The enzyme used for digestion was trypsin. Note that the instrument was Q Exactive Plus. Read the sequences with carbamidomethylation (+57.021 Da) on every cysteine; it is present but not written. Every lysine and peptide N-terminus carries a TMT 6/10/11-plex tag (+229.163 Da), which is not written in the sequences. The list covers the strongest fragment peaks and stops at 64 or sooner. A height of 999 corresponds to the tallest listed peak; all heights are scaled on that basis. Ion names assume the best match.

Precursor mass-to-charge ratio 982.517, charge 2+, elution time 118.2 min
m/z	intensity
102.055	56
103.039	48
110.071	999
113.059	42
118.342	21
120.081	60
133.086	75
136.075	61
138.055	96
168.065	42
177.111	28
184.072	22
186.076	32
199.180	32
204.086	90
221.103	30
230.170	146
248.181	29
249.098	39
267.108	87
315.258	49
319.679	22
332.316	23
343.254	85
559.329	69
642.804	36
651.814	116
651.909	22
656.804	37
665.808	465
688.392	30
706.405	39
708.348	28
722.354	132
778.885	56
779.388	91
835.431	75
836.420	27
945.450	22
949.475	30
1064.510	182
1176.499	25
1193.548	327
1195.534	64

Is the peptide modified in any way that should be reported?
No, nothing to report.

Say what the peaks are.
b1 +I 343.254
b3 +SE 559.329
b4 +F 706.405
b5 +E 835.431
b6 +N 949.475
b7 +D 1064.510
b8 +E 1193.548
b9^2 +H 665.808
b10^2 +I 722.354
b11^2 +I 778.885
b4-H2O 688.392
b9-H2O^2 656.804
a1 315.258
int. EH-H2O 249.098
int. EH 267.108
immonium E 102.055
immonium H 110.071
immonium F 120.081
immonium Y 136.075
whole tag 230.170
b11^2+i 779.388

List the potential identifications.
ISEFENDEHIILYL (prob. 99%)